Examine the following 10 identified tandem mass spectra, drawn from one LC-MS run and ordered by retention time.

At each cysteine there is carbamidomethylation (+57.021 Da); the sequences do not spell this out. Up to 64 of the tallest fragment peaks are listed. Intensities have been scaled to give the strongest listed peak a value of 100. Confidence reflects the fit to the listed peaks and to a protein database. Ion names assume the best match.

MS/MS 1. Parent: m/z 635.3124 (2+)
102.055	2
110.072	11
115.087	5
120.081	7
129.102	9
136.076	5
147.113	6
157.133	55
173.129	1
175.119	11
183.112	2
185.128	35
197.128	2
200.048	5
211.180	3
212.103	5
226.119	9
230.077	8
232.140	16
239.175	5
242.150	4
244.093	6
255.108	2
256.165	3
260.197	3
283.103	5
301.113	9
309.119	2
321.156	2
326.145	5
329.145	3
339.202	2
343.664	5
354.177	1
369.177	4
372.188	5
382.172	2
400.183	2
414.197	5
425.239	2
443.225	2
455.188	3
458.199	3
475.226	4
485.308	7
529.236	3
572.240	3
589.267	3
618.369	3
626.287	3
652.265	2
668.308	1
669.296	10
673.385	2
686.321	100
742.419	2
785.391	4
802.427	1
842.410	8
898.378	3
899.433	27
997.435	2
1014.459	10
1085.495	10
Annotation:
102.055: immonium E
157.133: a2
175.119: y1
185.128: b2
197.128: int(VP)
212.103: int(PN)
230.077: int(DGG)
232.140: y2
244.093: int(NE)
256.165: b3
283.103: int(NEG-H2O)
301.113: int(NEG)
326.145: int(PNN)
329.145: int(DGGV)
343.664: y6 2+
455.188: int(PNNE)
458.199: y4-NH3
475.226: y4
572.240: y5-NH3
589.267: y5
668.308: y6-H2O
669.296: y6-NH3
686.321: y6
785.391: y7
842.410: y8
899.433: y9
997.435: y10-NH3
1014.459: y10
1085.495: y11
Peptide matches: {"ALADGGVPNNEGR": 0.99}
Modified residues: none; Calculated monoisotopic mass: 1268.6109 Da; Error: -0.5 ppm

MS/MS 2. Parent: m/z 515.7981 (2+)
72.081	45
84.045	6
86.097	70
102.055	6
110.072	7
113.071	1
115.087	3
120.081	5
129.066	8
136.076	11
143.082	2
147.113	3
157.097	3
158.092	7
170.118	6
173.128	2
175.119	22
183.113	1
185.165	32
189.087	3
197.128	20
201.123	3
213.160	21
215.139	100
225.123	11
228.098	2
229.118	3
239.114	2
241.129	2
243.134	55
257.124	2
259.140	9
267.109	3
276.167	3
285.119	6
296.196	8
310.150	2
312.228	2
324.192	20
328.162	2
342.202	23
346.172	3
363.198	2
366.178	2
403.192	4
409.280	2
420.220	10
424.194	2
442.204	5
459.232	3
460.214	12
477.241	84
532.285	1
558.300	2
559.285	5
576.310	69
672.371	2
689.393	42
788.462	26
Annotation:
72.081: immonium V
84.045: immonium E-H2O
86.097: immonium L/I
102.055: a1
157.097: int(VG)
158.092: y1-NH3
175.119: y1
185.165: int(IV-CO)
189.087: int(ST)
213.160: int(IV)
215.139: a2
225.123: b2-H2O
243.134: b2
259.140: y2-NH3
276.167: y2
312.228: int(VLV)
324.192: b3-H2O
342.202: b3
346.172: y3-NH3
363.198: y3
403.192: y4-NH3
420.220: y4
459.232: y5-H2O
460.214: y5-NH3
477.241: y5
558.300: y6-H2O
559.285: y6-NH3
576.310: y6
672.371: y7-NH3
689.393: y7
788.462: y8
Peptide matches: {"EIVLVGGSTR": 0.99}
Modified residues: none; Calculated monoisotopic mass: 1029.5819 Da; Error: -0.2 ppm

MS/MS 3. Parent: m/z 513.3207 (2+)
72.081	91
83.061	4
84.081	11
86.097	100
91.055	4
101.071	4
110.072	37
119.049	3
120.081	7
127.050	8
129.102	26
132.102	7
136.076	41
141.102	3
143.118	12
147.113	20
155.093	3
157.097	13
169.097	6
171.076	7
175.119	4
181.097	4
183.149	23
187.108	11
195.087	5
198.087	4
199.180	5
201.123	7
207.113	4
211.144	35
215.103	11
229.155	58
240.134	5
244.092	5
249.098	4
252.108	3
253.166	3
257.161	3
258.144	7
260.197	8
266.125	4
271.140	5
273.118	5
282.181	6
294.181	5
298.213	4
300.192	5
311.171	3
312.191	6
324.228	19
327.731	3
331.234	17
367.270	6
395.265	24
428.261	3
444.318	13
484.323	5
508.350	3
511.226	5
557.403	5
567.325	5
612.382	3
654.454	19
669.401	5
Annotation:
72.081: immonium V
84.081: immonium K-NH3
86.097: immonium L/I
129.102: a2
147.113: y1
157.097: b2
183.149: int(PL-CO)
211.144: int(PL)
260.197: y2
271.140: b3
273.118: int(GNT)
294.181: int(TPL-H2O)
298.213: int(LIA)
312.191: int(TPL)
324.228: int(PLI)
327.731: y6 2+
331.234: y3
395.265: int(PLIA)
444.318: y4
508.350: int(PLIAL)
557.403: y5
654.454: y6
Peptide matches: {"VGNTPLIALK": 0.99}
Modified residues: none; Calculated monoisotopic mass: 1024.6281 Da; Error: -1.2 ppm

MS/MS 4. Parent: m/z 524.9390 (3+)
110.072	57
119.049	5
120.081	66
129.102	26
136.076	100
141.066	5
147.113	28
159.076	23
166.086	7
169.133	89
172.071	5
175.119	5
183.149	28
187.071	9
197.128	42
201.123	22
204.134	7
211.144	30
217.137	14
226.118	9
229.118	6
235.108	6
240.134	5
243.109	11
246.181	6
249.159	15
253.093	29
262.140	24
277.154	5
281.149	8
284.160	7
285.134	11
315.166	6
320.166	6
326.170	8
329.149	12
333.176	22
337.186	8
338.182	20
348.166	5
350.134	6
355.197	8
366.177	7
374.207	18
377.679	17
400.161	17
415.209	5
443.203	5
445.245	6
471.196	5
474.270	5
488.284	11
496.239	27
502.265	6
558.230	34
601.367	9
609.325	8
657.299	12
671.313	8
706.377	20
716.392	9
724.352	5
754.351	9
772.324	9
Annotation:
110.072: immonium H
120.081: immonium F
129.102: y1-H2O
136.076: immonium Y
141.066: int(SA-H2O)
147.113: y1
159.076: int(SA)
169.133: a2
183.149: int(IP-CO)
187.071: int(AD)
197.128: b2
201.123: int(DI-CO)
211.144: int(IP)
229.118: int(DI)
235.108: int(YA)
249.159: int(LY-CO)
253.093: int(HD)
262.140: y2
277.154: int(LY)
284.160: b3
285.134: int(FH)
315.166: y3-H2O
320.166: b6 2+
326.170: int(DIP)
333.176: y3
337.186: b4-H2O
350.134: int(YAD)
355.197: b4
366.177: int(HDI)
374.207: int(PLY)
377.679: b7 2+
400.161: int(FHD)
443.203: int(SAFH)
445.245: int(PLYA)
471.196: int(AFHD)
474.270: a5
496.239: y4
502.265: b5
609.325: y5
706.377: y6
754.351: b7
Peptide matches: {"PVSAFHDIPLYADK": 0.99}
Modified residues: none; Calculated monoisotopic mass: 1571.7984 Da; Error: -2.0 ppm

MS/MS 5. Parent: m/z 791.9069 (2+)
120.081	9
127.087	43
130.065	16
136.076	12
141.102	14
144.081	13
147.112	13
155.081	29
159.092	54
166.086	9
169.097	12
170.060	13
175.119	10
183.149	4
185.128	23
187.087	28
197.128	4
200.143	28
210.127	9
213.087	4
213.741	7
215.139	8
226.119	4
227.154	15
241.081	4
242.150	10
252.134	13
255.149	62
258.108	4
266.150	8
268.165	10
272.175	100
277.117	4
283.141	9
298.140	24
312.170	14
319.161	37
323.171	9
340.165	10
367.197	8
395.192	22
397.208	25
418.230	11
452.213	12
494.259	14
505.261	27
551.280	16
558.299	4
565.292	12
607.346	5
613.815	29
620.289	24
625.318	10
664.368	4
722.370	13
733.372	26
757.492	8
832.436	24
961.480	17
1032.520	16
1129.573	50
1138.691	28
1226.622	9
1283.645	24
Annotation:
127.087: int(GP-CO)
141.102: int(PA-CO)
147.112: y1
155.081: int(GP)
159.092: immonium W
169.097: int(PA)
252.134: int(GPP)
266.150: int(PPA)
268.165: int(IGP)
272.175: a2
298.140: int(PAE)
319.161: y3
323.171: int(GPPA)
395.192: int(PPAE)
397.208: int(PAEV)
418.230: y4
494.259: int(PPAEV)
505.261: y5
565.292: y11 2+
607.346: int(PPAEVI)
613.815: y12 2+
620.289: y6
625.318: int(PAEVID)
733.372: y7
832.436: y8
961.480: y9
1032.520: y10
1129.573: y11
1226.622: y12
1283.645: y13
Peptide matches: {"WIGPPAEVIDSVGDK": 0.99}
Modified residues: none; Calculated monoisotopic mass: 1581.8039 Da; Error: -2.9 ppm

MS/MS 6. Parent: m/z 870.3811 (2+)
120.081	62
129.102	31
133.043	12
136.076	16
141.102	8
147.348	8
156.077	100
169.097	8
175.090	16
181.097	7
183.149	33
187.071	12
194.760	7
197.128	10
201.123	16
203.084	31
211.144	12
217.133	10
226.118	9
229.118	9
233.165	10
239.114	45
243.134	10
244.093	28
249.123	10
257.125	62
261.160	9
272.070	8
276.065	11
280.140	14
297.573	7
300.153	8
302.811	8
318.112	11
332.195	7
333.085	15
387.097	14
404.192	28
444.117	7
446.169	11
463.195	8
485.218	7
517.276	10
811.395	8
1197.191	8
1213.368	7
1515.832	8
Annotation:
120.081: immonium F
133.043: immonium C(cam)
156.077: y1
175.090: a2
187.071: int(AD)
203.084: b2
233.165: int(FL-CO)
239.114: y2-H2O
244.093: int(DQ)
249.123: int(FT)
257.125: y2
261.160: int(FL)
276.065: int(CD)
318.112: b3
333.085: int(CDG)
404.192: y3
446.169: b4
517.276: y4
Peptide matches: {"MADQCDGLQGFLFTH": 0.99}
Modified residues: only the fixed ones; Calculated monoisotopic mass: 1738.7443 Da; Error: +1.9 ppm

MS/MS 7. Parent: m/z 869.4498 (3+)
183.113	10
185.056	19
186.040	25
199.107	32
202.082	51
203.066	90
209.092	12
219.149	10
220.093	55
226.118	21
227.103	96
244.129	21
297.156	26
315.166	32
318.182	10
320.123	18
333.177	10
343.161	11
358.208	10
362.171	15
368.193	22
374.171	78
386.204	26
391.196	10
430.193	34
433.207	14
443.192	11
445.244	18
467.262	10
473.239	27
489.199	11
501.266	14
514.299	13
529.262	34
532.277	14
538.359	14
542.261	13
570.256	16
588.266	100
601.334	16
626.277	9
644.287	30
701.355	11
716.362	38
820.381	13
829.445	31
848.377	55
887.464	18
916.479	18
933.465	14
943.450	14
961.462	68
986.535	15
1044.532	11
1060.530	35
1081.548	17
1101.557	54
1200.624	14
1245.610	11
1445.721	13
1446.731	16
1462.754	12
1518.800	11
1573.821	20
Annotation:
202.082: y2-H2O
203.066: y2-NH3
220.093: y2
226.118: b2-H2O
227.103: b2-NH3
244.129: b2
297.156: b3-H2O
315.166: b3
318.182: int(GFL)
320.123: int(DGF)
333.177: y3
362.171: int(FVD)
374.171: int(PEF)
430.193: b4
433.207: int(DGFL)
473.239: int(PEFV)
501.266: a5
529.262: b5
588.266: int(PEFVD)
626.277: b6-H2O
644.287: b6
820.381: a8
848.377: b8
933.465: a9
943.450: b9-H2O
961.462: b9
1060.530: b10
1245.610: b13
1445.721: b15
1446.731: b15 13C
1573.821: b16
Peptide matches: {"DKADVDGFLVGGASLKPEFVDIINS": 0.99}
Modified residues: none; Calculated monoisotopic mass: 2605.3275 Da; Error: +0.0 ppm

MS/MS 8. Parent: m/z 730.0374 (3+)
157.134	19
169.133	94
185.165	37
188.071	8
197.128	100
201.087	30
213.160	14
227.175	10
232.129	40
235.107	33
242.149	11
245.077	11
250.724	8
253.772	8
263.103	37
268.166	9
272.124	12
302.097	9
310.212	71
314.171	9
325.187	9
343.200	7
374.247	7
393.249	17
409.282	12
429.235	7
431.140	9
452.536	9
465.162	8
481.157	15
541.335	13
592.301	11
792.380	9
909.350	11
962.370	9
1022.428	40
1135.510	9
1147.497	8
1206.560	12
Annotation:
227.175: b2
232.129: y2
429.235: b4
541.335: y5
592.301: b5
1022.428: b9
1135.510: b10
1206.560: b11
Peptide matches: {"LISDYDADELAEALQPVIVN": 0.90}
Modified residues: none; Calculated monoisotopic mass: 2187.0947 Da; Error: -2.0 ppm

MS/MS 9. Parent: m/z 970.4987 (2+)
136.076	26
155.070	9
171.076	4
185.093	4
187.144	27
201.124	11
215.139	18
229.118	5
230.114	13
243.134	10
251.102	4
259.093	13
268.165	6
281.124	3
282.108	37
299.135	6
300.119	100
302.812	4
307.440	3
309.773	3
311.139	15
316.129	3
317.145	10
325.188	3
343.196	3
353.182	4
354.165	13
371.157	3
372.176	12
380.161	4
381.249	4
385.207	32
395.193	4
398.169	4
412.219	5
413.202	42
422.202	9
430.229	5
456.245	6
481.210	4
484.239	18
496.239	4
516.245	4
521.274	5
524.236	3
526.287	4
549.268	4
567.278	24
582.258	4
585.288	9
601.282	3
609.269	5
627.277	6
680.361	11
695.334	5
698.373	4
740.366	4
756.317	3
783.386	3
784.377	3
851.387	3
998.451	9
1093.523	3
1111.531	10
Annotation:
136.076: immonium Y
311.139: b2
380.161: b3-H2O
398.169: b3
481.210: b4-H2O
609.269: b5-H2O
627.277: b5
740.366: b6
851.387: b7-H2O
998.451: b8
1093.523: b9-H2O
1111.531: b9
Peptide matches: {"FYSTQIEELPSDIATLL": 0.85}
Modified residues: none; Calculated monoisotopic mass: 1938.9826 Da; Error: +0.1 ppm

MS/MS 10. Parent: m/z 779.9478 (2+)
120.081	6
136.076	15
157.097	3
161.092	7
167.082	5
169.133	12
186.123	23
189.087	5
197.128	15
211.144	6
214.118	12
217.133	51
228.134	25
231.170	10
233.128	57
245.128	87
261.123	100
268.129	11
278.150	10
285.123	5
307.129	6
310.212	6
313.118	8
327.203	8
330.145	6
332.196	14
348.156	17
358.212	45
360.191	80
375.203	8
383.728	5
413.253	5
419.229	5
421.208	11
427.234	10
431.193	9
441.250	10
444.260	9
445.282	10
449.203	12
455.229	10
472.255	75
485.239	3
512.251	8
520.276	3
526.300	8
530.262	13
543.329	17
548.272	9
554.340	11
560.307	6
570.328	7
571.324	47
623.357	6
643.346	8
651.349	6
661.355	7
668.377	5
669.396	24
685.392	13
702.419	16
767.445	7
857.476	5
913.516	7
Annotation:
120.081: immonium F
136.076: immonium Y
161.092: a2
189.087: b2
231.170: y2
268.129: b3-H2O
327.203: y3-H2O
421.208: a4
431.193: b4-H2O
449.203: b4
520.276: a5
530.262: b5-H2O
548.272: b5
643.346: b6-H2O
661.355: b6
685.392: y6-NH3
702.419: y6
857.476: b8
Peptide matches: {"TSPYVLPVPFLNVL": 0.90}
Modified residues: none; Calculated monoisotopic mass: 1557.8807 Da; Error: +0.2 ppm

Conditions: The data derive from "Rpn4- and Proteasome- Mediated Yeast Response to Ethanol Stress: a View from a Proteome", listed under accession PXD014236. The biological source of the sample is Saccharomyces cerevisiae. The sample: medium: YPD. The digestion used trypsin. Instrument of acquisition: Q Exactive HF.